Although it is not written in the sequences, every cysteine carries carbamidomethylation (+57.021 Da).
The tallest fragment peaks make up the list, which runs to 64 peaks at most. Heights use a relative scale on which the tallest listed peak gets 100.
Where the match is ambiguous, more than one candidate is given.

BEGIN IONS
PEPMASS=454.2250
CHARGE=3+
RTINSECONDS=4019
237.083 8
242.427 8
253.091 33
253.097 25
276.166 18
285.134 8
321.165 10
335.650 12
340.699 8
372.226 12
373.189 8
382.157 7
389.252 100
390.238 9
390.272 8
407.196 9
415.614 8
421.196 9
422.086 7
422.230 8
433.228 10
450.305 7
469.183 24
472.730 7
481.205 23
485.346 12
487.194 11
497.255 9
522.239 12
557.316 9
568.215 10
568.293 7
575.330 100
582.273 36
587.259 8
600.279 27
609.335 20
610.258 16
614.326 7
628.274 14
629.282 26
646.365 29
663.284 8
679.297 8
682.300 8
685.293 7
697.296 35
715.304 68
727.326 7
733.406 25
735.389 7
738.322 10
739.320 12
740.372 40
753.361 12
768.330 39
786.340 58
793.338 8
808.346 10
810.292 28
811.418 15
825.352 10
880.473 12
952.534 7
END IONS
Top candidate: DLDHFSAWLTR
Posterior probability: 99%
PTMs: none
Molecular formula: C62H89N17O18
Mass error: -2.9 ppm
Share of listed intensity explained: 55%
Cleavages seen: 6 of 10
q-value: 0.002
Precursor neutral mass: 1359.653 Da
Residues the ladder does not order: D1-H4, T10-R11
Ions assigned: 276.166 -> y2, 389.252 -> y3, 575.330 -> y4, 646.365 -> y5, 733.406 -> y6, 880.473 -> y7, 481.205 -> b4, 628.274 -> b5, 715.304 -> b6, 786.340 -> b7, 372.226 -> y3-NH3, 557.316 -> y4-H2O, 614.326 -> y10-H2O^2, 610.258 -> b5-H2O, 697.296 -> b6-H2O, 768.330 -> b7-H2O, 600.279 -> a5, 253.091 -> DH internal, 285.134 -> HF internal, 487.194 -> DHFS internal

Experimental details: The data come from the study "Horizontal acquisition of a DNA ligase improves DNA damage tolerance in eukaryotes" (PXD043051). Species sampled: Adineta vaga. Recorded for this sample: material: whole animal soluble protein extract. Proteolysis was carried out with trypsin. The peptides were measured on timsTOF Pro.